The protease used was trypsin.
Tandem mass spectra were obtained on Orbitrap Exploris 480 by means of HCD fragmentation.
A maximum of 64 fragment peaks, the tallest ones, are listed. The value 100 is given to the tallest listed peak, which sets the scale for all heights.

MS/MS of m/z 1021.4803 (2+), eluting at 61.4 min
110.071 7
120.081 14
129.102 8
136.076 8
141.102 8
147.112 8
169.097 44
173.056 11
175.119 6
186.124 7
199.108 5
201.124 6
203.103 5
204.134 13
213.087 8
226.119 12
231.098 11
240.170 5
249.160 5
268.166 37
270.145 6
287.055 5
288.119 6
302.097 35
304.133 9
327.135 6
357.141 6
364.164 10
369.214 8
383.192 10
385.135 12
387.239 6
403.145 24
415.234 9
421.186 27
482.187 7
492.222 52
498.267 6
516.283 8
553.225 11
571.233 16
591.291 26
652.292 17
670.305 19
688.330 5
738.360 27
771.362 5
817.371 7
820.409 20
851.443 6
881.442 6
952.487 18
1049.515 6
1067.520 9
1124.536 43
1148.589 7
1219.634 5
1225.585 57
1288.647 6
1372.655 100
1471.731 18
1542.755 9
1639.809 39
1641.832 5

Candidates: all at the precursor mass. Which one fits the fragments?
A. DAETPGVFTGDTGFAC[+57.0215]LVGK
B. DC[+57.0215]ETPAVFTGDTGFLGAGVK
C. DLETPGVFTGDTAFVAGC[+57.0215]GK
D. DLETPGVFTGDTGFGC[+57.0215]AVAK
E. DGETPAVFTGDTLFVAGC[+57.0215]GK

E, that is, DGETPAVFTGDTLFVAGC[+57.0215]GK. b and y ions with a match: 12 for A, 1 for B, 7 for C, 1 for D and 23 for E.

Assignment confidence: high
Annotation: 147.112: y1, 204.134: y2, 364.164: y3, 421.186: y4, 492.222: y5, 591.291: y6, 738.360: y7, 851.443: y8, 952.487: y9, 1067.520: y10, 1124.536: y11, 1225.585: y12, 1372.655: y13, 1471.731: y14, 1542.755: y15, 1639.809: y16, 820.409: y16(2+), 173.056: b2, 302.097: b3, 403.145: b4, 571.233: b6, 670.305: b7, 817.371: b8, 129.102: y1-H2O, 186.124: y2-H2O, 1049.515: y10-H2O, 385.135: b4-H2O, 482.187: b5-H2O, 553.225: b6-H2O, 652.292: b7-H2O, 141.102: internal PA-CO, 169.097: internal PA, 199.108: internal TP, 203.103: internal ET-CO, 213.087: internal ET-H2O, 231.098: internal ET, 268.166: internal PAV, 270.145: internal TPA, 288.119: internal GET, 369.214: internal TPAV, 415.234: internal PAVF, 516.283: internal PAVFT, 120.081: immonium F